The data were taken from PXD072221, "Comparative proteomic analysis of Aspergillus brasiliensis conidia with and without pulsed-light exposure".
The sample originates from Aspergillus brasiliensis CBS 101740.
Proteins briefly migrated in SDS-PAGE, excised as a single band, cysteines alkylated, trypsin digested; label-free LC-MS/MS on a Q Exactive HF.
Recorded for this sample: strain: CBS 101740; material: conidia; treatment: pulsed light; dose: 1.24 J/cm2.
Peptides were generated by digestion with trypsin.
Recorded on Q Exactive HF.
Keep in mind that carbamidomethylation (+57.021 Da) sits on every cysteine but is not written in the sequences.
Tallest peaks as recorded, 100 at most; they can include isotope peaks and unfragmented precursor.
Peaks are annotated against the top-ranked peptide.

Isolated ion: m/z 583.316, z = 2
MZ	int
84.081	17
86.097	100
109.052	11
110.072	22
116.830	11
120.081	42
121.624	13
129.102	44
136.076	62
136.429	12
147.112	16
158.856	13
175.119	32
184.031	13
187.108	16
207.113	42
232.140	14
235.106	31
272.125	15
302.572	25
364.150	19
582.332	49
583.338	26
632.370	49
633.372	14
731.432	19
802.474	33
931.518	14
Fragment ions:
y1+ +R	175.119
y2+ +G	232.140
y6+	632.370
y7+ +V	731.432
y8+ +A	802.474
y9+ +E	931.518
b2+ +YA	235.106
b3+ +E	364.150
a2+	207.113
int. VS	187.108
int. AEA	272.125
L/I immonium	86.097
Y immonium	136.076
y6+ isotope	633.372
Call: YAEAVSTVLGR
Match confidence: near certain, 99%
Next best: nothing close
Modifications: none; Formula: C51H84N14O17; Theoretical neutral mass: 1164.6139 Da; Intensity explained: 59%; Cleavages seen: 6 of 10; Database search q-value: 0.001; Organism: Aspergillus brasiliensis